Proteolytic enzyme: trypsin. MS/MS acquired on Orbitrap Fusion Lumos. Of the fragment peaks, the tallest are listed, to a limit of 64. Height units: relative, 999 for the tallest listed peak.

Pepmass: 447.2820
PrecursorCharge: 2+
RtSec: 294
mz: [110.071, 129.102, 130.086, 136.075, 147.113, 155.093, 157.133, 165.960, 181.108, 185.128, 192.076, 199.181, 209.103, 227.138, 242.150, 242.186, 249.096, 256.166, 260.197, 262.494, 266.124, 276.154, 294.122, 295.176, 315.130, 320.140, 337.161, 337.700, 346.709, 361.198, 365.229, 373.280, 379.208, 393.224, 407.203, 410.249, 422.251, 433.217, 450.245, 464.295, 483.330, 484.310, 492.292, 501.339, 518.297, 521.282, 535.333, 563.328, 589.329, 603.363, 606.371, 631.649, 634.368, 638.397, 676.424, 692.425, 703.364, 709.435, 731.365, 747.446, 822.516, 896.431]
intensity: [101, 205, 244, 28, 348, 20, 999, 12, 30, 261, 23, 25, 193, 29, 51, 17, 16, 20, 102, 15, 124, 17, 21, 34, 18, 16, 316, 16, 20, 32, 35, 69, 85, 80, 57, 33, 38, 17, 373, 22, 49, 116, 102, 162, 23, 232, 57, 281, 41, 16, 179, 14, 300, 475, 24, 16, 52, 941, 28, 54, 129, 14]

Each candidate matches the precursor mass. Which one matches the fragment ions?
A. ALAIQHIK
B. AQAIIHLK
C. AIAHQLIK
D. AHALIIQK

Best fit: C
b and y ion matches: 9 for A, 5 for B, 13 for C and 6 for D.

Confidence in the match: very strong, 99%
Ions assigned:
ion	m/z
imm(H)	110.071
y1-H2O+	129.102
y1-NH3+	130.086
y1+	147.113
a2+	157.133
internal-AH-CO	181.108
b2+	185.128
internal-AH	209.103
internal-QL	242.150
y2-H2O+	242.186
b3+	256.166
y2+	260.197
internal-HQ	266.124
internal-AHQ	337.161
y6-NH3++	346.709
a4+	365.229
y3+	373.280
internal-HQL	379.208
b4+	393.224
internal-IAHQ	450.245
y4-H2O+	483.330
y4-NH3+	484.310
internal-HQLI	492.292
y4+	501.339
b5+	521.282
a6+	606.371
b6+	634.368
y5+	638.397
y6+	709.435
b7+	747.446
y7+	822.516